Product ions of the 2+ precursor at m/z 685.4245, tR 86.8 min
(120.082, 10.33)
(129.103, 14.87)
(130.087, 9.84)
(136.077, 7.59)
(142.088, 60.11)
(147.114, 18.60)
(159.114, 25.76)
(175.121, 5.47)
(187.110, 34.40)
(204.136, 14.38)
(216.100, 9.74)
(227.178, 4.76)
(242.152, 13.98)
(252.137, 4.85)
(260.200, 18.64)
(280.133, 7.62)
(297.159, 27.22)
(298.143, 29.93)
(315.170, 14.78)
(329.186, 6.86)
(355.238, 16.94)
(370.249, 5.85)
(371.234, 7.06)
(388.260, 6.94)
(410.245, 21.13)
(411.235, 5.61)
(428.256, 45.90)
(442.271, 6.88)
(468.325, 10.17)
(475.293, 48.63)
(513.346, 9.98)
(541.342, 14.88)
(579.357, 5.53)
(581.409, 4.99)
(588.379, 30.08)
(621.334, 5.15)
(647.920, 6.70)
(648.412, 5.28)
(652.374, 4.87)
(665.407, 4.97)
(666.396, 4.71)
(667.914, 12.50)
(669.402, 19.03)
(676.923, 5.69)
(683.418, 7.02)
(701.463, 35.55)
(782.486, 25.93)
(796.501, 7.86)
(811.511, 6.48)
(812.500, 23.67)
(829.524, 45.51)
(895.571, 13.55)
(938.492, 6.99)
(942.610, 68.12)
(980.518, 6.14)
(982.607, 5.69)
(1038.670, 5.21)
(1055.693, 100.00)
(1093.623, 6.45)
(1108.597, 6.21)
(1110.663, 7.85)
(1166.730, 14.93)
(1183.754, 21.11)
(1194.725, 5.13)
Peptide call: K(+58.01)QLLQLLSQIK
P(correct): 0.75
Could also be: something else, 0.25
Observed mass: 1368.834 Da
Peaks accounted for:
- y1, 147.114
- y2, 260.200
- y3, 388.260
- y4, 475.293
- y5, 588.379
- y6, 701.463
- y7, 829.524
- y8, 942.610
- y9, 1055.693
- y10, 1183.754
- b2, 315.170
- b3, 428.256
- b4, 541.342
- b5, 669.402
- b6, 782.486
- b7, 895.571
- b8, 982.607
- b9, 1110.663
- y1-H2O, 129.103
- y1-NH3, 130.087
- y3-H2O, 370.249
- y3-NH3, 371.234
- y7-H2O, 811.511
- y7-NH3, 812.500
- y9-NH3, 1038.670
- y10-NH3, 1166.730
- b2-H2O, 297.159
- b2-NH3, 298.143
- b3-H2O, 410.245
- b5-NH3, 652.374
- a1, 159.114
- a4, 513.346
- parent-NH3^2+, 676.923
- internal-SQ, 216.100
- internal-LL, 227.178
- internal-QL, 242.152
- internal-LSQ, 329.186
- internal-QLL, 355.238
- internal-QLLS, 442.271
- internal-LLQL, 468.325

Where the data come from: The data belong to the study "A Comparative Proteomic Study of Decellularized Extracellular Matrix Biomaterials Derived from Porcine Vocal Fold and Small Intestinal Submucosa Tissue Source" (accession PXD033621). The sample comes from Sus scrofa. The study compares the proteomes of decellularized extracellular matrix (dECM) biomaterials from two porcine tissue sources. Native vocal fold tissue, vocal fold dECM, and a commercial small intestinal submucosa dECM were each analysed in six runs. The proteins had been digested by trypsin. Which instrument? Orbitrap Fusion.